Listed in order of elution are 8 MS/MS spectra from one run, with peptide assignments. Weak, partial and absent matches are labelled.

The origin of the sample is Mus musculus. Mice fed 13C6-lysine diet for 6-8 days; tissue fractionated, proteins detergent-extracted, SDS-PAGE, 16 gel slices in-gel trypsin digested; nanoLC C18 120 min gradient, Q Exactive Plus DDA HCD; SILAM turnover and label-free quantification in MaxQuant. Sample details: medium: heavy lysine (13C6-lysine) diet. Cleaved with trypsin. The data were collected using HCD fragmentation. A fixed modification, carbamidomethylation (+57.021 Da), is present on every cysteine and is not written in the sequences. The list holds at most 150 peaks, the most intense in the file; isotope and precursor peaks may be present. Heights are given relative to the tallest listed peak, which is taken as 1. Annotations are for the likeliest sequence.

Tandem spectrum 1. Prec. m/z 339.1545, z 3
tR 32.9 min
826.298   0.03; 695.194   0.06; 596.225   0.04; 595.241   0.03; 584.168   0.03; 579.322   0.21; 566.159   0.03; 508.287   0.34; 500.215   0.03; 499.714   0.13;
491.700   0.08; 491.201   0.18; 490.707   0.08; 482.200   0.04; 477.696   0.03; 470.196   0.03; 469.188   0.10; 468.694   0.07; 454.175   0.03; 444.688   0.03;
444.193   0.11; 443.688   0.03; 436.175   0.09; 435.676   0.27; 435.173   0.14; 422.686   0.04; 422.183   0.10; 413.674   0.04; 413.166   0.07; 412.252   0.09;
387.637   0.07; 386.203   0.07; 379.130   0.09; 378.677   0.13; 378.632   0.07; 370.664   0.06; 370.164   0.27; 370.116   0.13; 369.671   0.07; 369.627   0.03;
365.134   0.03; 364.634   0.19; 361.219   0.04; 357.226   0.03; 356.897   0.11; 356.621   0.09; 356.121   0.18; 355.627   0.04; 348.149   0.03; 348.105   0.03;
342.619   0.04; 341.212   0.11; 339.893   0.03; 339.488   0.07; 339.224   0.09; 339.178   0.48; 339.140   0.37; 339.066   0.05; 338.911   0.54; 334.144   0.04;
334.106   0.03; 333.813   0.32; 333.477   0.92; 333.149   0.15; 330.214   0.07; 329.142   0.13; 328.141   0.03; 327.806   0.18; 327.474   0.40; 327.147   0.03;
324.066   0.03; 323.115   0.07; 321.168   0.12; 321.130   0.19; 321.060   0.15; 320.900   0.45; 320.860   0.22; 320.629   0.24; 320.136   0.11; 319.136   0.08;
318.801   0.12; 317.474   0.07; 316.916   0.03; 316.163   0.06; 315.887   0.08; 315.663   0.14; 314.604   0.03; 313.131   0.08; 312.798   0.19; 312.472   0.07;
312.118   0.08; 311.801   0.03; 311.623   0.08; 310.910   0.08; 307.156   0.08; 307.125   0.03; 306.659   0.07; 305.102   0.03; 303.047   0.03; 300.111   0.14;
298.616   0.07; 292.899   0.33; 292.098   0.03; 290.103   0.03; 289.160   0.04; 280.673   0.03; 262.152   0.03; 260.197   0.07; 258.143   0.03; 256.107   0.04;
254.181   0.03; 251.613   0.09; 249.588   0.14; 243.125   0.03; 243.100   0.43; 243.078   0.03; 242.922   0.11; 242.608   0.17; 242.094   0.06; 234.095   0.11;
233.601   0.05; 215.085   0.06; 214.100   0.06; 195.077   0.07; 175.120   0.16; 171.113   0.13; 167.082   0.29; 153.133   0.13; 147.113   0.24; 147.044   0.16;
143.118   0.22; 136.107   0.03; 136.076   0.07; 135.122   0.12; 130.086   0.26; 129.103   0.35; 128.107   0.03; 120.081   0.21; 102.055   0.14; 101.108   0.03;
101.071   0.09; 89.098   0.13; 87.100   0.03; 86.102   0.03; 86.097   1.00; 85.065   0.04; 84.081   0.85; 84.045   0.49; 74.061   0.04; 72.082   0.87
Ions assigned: no ion series assigned
Candidates: none found

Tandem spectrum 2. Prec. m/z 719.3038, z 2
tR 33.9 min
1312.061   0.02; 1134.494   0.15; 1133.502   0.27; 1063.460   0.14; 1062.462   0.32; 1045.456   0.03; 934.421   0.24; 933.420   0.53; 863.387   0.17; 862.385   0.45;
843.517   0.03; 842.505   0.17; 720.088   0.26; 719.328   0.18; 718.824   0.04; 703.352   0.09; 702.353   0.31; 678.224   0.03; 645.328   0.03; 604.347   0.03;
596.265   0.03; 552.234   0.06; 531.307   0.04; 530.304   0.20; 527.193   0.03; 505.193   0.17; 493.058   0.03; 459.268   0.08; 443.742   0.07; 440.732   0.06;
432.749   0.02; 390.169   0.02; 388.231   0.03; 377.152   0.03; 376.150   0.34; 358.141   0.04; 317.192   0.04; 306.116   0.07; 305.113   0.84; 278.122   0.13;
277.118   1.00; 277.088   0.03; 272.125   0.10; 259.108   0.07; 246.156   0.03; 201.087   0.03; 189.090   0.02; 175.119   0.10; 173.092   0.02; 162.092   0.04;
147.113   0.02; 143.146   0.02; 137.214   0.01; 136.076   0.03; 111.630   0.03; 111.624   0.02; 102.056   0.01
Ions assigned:
- 175.119: y1
- 246.156: y2
- 317.192: y3
- 388.231: y4
- 459.268: y5
- 530.304: y6
- 645.328: y7
- 702.353: y8
- 862.385: y9
- 933.420: y10
- 1062.462: y11
- 1133.502: y12
- 305.113: b2
- 376.150: b3
- 505.193: b4
- 358.141: b3-H2O
- 277.118: a2
- 173.092: internal-AE-CO
- 201.087: internal-AE
- 272.125: internal-AEA
- 102.056: immonium E
- 136.076: immonium Y
- 278.122: a2 iso1
- 306.116: b2 iso1
- 377.152: b3 iso1
- 531.307: y6 iso1
- 703.352: y8 iso1
- 863.387: y9 iso1
- 934.421: y10 iso1
- 1063.460: y11 iso1
Candidates:
  (+26.02)-DYAEACGDAAAAAR [moderate, 80%]

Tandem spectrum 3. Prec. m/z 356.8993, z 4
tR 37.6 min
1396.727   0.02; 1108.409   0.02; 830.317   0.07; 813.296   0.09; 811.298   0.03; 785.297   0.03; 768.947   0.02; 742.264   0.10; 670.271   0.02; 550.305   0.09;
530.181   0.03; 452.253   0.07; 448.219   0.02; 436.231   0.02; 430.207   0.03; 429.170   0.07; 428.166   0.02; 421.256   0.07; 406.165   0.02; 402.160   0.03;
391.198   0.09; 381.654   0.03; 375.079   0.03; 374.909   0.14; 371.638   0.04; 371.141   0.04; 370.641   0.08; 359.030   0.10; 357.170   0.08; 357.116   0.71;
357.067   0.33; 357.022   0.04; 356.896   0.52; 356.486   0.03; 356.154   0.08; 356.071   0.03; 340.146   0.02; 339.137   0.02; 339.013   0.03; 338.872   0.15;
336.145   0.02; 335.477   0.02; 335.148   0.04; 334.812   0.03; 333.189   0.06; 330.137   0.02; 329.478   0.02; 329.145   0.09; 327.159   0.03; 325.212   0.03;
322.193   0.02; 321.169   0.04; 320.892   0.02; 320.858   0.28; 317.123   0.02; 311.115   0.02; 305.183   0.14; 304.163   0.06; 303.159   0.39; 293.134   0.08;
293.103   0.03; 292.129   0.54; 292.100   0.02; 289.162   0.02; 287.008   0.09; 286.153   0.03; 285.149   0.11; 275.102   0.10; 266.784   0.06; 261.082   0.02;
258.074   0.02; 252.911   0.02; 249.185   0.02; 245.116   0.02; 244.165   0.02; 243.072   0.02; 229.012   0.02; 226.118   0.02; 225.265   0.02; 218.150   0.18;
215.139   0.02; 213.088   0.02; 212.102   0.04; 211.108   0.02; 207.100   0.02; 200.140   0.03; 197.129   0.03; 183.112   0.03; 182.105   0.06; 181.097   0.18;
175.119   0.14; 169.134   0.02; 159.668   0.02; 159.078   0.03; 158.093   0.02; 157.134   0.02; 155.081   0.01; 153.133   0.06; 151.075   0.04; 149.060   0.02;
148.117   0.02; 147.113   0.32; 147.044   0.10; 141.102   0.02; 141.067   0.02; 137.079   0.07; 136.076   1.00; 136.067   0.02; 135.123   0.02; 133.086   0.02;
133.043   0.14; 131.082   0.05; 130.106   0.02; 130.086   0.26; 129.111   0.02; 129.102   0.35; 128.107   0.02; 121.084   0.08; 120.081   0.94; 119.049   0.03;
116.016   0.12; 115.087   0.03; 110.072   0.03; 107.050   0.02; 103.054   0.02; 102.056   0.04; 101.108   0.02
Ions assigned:
- 147.113: y1
- 218.150: y2
- 305.183: y3
- 452.253: y4
- 292.129: b2
- 391.198: b3
- 530.181: b4
- 742.264: b6
- 813.296: b7
- 129.102: y1-H2O
- 130.086: y1-NH3
- 200.140: y2-H2O
- 275.102: b2-NH3
- 356.896: prec++++
- 131.082: internal-SA-CO
- 141.067: internal-SA-H2O
- 159.078: internal-SA
- 213.088: internal-PD
- 101.108: immonium K
- 120.081: immonium F
- 133.043: immonium C(cam)
- 136.076: immonium Y
- 121.084: immonium F iso1
- 130.106: y1-H2O iso1
- 137.079: immonium Y iso1
- 148.117: y1 iso1
- 293.134: b2 iso1
Candidates:
  YQVDPDACFSAK with an aluminium ion in place of three protons (+23.958 Da); the site is not settled [strong, 90%]

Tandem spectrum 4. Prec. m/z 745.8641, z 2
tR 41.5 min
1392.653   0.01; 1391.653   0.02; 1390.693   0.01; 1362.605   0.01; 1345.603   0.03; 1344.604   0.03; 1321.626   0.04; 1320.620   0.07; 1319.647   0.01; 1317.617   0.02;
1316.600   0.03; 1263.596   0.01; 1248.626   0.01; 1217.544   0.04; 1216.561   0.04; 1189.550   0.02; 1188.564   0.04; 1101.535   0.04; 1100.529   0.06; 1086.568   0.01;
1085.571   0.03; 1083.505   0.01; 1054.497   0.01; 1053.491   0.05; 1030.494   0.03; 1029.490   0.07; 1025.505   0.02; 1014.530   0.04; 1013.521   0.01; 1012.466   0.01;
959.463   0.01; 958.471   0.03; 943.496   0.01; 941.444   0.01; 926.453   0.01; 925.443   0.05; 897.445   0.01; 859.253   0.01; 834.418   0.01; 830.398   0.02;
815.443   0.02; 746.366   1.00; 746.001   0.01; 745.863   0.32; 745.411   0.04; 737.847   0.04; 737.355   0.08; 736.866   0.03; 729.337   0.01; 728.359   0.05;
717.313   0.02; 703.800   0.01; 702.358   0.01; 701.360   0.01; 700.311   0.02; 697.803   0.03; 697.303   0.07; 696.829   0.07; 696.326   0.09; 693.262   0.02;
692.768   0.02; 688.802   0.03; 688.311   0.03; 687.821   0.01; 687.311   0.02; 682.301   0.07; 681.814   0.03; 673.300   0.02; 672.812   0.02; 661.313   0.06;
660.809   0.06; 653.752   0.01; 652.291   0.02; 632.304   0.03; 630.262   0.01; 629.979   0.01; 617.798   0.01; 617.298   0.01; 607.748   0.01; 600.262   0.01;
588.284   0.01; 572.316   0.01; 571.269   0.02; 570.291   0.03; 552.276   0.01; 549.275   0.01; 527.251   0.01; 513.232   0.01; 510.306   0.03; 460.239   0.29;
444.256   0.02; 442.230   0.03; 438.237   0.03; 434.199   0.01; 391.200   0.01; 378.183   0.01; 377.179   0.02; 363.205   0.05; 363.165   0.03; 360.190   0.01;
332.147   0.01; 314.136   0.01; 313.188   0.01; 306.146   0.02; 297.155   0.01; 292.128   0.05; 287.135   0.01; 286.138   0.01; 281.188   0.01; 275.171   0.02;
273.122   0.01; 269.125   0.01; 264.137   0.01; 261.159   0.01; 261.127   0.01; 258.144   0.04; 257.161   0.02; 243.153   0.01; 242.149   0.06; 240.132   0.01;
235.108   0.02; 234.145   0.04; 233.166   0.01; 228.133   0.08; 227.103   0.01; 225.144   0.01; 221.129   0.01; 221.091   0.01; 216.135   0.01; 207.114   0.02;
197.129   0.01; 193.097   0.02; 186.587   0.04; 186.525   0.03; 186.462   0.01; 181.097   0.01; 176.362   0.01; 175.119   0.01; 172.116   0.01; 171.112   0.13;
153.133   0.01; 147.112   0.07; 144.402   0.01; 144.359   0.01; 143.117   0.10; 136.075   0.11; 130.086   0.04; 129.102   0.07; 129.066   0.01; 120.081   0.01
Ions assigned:
- 147.112: y1
- 275.171: y2
- 438.237: y3
- 717.313: y5
- 830.398: y6
- 958.471: y7
- 1029.490: y8
- 1100.529: y9
- 1263.596: y10
- 632.304: y10++
- 1320.620: y11
- 660.809: y11++
- 1391.653: y12
- 696.326: y12++
- 171.112: b2
- 228.133: b3
- 391.200: b4
- 925.443: b9
- 1053.491: b10
- 1216.561: b11
- 1344.604: b12
- 129.102: y1-H2O
- 130.086: y1-NH3
- 257.161: y2-H2O
- 258.144: y2-NH3
- 549.275: y4-NH3
- 941.444: y7-NH3
- 1012.466: y8-NH3
- 1083.505: y9-NH3
- 652.291: y11-NH3++
- 687.311: y12-H2O++
- 143.117: a2
- 363.205: a4
- 897.445: a9
- 1025.505: a10
- 1188.564: a11
- 736.866: prec-H2O++
- 737.355: prec-NH3++
- 745.863: prec++
- 129.066: internal-AG
- 193.097: internal-GY-CO
- 207.114: internal-YA-CO
- 221.091: internal-GY
- 235.108: internal-YA
- 242.149: internal-QL
- 292.128: internal-QY
- 306.146: internal-YAA
- 313.188: internal-AQL
- 363.165: internal-AGYA
- 434.199: internal-YAAQ
- 136.075: immonium Y
- 172.116: b2 iso1
- 243.153: internal-QL iso1
- 661.313: y11++ iso1
- 696.829: y12++ iso1
- 926.453: b9 iso1
- 1030.494: y8 iso1
- 1054.497: b10 iso1
- 1101.535: y9 iso1
- 1321.626: y11 iso1
- 1345.603: b12 iso1
- 1392.653: y12 iso1
Candidates:
  VAGYAAQLEQYQK + a sodium ion in place of a proton (+21.982 Da) (site open) [strong, 90%]

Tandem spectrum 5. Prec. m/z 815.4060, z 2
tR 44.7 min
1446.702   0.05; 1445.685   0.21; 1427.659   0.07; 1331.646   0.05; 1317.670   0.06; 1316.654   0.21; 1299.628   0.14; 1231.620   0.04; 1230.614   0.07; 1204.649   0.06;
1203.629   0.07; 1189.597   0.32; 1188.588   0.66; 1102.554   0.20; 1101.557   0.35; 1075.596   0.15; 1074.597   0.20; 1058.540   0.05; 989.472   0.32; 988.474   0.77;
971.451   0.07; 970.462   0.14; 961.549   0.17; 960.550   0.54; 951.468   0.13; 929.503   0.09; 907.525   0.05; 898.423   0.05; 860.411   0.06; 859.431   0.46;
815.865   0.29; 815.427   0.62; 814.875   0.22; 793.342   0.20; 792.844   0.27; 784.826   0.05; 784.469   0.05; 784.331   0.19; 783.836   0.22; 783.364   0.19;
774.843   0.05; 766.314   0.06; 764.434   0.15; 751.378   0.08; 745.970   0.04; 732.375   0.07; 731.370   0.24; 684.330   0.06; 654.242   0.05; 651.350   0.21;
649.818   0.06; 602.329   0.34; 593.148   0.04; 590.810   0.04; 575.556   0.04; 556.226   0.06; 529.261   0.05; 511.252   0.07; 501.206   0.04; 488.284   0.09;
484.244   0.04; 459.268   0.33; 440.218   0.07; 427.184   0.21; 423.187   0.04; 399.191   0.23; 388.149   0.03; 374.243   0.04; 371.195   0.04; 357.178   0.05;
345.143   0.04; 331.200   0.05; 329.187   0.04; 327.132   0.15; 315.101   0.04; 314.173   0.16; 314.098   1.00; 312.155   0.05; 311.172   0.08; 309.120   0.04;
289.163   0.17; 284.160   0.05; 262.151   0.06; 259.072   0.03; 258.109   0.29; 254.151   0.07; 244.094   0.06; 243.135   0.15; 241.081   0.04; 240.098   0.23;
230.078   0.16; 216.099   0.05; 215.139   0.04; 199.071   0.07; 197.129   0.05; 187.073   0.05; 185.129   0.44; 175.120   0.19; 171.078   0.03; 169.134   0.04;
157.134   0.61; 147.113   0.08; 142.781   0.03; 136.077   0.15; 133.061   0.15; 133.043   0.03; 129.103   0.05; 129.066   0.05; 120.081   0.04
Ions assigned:
- 175.120: y1
- 289.163: y2
- 459.268: y4
- 602.329: y5
- 731.370: y6
- 859.431: y7
- 988.474: y8
- 1101.557: y9
- 1188.588: y10
- 1316.654: y11
- 1445.685: y12
- 185.129: b2
- 314.173: b3
- 529.261: b5
- 970.462: y8-H2O
- 971.451: y8-NH3
- 1299.628: y11-NH3
- 649.818: y11-H2O++
- 511.252: b5-H2O
- 157.134: a2
- 215.139: internal-IE-CO
- 216.099: internal-QS
- 240.098: internal-EQ-H2O
- 243.135: internal-IE
- 258.109: internal-EQ
- 327.132: internal-EQS-H2O
- 345.143: internal-EQS
- 371.195: internal-IEQ
- 732.375: y6 iso1
- 989.472: y8 iso1
- 1102.554: y9 iso1
- 1189.597: y10 iso1
Candidates:
  AIEQSIEQEE(+14.02)GLNR [strong, 90%]
Formula: C67H112N20O27
Monoisotopic mass: 1628.8006 Da

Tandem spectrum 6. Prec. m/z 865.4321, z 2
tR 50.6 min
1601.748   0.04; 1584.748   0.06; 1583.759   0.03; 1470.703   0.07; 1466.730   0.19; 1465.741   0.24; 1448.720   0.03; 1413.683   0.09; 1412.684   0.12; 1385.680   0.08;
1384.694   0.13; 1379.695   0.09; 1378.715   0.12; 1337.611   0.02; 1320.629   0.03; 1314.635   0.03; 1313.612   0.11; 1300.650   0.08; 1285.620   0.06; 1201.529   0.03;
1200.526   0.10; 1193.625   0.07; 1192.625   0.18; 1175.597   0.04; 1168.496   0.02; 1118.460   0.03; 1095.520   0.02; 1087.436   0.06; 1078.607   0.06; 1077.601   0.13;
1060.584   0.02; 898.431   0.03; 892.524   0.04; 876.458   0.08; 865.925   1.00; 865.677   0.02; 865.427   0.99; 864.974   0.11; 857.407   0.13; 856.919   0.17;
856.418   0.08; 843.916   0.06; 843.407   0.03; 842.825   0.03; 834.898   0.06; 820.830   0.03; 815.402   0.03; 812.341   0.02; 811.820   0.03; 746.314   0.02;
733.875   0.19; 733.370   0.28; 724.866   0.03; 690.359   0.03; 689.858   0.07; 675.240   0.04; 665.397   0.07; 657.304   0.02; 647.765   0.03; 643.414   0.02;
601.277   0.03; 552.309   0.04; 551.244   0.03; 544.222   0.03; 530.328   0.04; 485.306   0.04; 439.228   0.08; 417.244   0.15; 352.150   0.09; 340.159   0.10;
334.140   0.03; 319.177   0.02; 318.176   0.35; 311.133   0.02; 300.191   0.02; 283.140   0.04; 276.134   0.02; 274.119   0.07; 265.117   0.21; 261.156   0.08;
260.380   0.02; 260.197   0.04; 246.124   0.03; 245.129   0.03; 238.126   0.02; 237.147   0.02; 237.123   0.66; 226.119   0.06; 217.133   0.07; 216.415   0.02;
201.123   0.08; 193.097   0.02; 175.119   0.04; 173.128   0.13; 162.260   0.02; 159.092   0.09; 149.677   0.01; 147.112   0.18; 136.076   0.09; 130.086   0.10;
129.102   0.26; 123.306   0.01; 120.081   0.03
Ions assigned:
- 147.112: y1
- 261.156: y2
- 318.176: y3
- 417.244: y4
- 530.328: y5
- 643.414: y6
- 1192.625: y11
- 1378.715: y12
- 689.858: y12++
- 1465.741: y13
- 733.370: y13++
- 265.117: b2
- 352.150: b3
- 675.240: b5
- 1087.436: b9
- 1200.526: b10
- 1313.612: b11
- 1412.684: b12
- 1583.759: b14
- 129.102: y1-H2O
- 130.086: y1-NH3
- 1175.597: y11-NH3
- 1448.720: y13-NH3
- 724.866: y13-NH3++
- 334.140: b3-H2O
- 237.123: a2
- 1285.620: a11
- 1384.694: a12
- 856.418: prec-H2O++
- 856.919: prec-NH3++
- 865.427: prec++
- 246.124: internal-SW-CO
- 274.119: internal-SW
- 136.076: immonium Y
- 159.092: immonium W
- 238.126: a2 iso1
- 319.177: y3 iso1
- 690.359: y12++ iso1
- 733.875: y13++ iso1
- 865.925: prec++ iso1
- 1193.625: y11 iso1
- 1201.529: b10 iso1
- 1413.683: b12 iso1
Candidates:
  TYSWDNAQVLLVGNK + a sodium ion in place of a proton (+21.982 Da) (site open) [moderate, 65%]
  TYSWDNAQVILVGNK with a sodium ion in place of a proton (+21.982 Da) (unlocalised) [very weak, 25%]
Mass alone cannot separate the I and L versions.

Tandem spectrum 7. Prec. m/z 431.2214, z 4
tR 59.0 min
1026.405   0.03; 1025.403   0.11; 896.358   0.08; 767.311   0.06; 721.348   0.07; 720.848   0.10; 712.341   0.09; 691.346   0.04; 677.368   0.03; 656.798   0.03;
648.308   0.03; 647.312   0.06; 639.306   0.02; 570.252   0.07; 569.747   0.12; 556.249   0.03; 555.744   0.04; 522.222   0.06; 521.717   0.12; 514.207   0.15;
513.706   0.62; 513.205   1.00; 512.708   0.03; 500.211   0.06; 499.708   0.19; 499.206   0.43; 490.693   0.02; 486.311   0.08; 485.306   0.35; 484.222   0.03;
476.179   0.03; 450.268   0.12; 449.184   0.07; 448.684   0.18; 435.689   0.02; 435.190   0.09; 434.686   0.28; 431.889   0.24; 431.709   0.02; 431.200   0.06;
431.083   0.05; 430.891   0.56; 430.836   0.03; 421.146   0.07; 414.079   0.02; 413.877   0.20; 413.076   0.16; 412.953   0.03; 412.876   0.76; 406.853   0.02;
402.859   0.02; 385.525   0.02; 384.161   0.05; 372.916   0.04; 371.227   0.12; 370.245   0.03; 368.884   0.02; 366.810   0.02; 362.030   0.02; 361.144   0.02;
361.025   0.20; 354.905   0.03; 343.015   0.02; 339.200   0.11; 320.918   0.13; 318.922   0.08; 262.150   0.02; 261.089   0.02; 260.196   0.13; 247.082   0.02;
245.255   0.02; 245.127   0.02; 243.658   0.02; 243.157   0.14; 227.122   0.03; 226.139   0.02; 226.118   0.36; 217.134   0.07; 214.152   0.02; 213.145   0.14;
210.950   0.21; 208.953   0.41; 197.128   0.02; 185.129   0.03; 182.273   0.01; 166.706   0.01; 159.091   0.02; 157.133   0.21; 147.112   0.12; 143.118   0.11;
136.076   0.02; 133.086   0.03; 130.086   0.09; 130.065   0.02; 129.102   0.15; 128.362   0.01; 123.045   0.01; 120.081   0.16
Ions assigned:
- 147.112: y1
- 260.196: y2
- 485.306: y4
- 243.157: y4++
- 647.312: y10++
- 720.848: y11++
- 185.129: b2
- 1025.403: b8
- 129.102: y1-H2O
- 130.086: y1-NH3
- 370.245: y3-H2O
- 371.227: y3-NH3
- 712.341: b6-NH3
- 157.133: a2
- 339.200: internal-PQI
- 120.081: immonium F
- 159.091: immonium W
- 243.658: y4++ iso1
- 486.311: y4 iso1
- 721.348: y11++ iso1
- 1026.405: b8 iso1
Candidates:
  ALPFWNEEIVPQIK with a potassium ion in place of a proton (+37.956 Da); the site is not settled [strong, 90%]

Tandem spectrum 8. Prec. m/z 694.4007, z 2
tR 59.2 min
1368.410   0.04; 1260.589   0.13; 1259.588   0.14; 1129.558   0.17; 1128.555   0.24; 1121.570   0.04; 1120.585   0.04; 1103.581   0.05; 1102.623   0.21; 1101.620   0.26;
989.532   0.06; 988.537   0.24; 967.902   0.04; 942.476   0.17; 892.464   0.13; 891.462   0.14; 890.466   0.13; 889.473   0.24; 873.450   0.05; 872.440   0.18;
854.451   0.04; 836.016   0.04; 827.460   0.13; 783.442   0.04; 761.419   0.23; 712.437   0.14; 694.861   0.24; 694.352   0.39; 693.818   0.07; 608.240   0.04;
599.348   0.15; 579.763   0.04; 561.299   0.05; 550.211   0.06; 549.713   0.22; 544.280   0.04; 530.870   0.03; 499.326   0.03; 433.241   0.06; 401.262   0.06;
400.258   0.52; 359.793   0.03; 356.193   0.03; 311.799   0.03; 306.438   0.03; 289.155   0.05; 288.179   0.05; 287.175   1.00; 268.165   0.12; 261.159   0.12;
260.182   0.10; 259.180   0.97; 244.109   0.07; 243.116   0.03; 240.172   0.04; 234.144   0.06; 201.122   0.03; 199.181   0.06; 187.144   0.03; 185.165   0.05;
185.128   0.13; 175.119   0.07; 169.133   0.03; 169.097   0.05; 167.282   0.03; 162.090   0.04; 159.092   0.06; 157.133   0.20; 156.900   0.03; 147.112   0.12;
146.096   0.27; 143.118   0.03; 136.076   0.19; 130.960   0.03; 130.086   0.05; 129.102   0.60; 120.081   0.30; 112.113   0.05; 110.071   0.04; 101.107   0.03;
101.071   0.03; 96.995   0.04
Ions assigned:
- 147.112: y1
- 234.144: y2
- 433.241: y4
- 561.299: y5
- 761.419: y7
- 889.473: y8
- 988.537: y9
- 1101.620: y10
- 287.175: b2
- 400.258: b3
- 499.326: b4
- 129.102: y1-H2O
- 130.086: y1-NH3
- 544.280: y5-NH3
- 872.440: y8-NH3
- 112.113: a1
- 259.180: a2
- 201.122: internal-TV
- 261.159: internal-FL
- 356.193: internal-VQQ
- 101.071: immonium Q
- 101.107: immonium K
- 120.081: immonium F
- 260.182: a2 iso1
- 288.179: b2 iso1
- 401.262: b3 iso1
- 873.450: y8-NH3 iso1
- 989.532: y9 iso1
- 1102.623: y10 iso1
Candidates:
  (+26.02)-LFLVQTVQQASK [strong, 85%]
Monoisotopic mass: 1386.7871 Da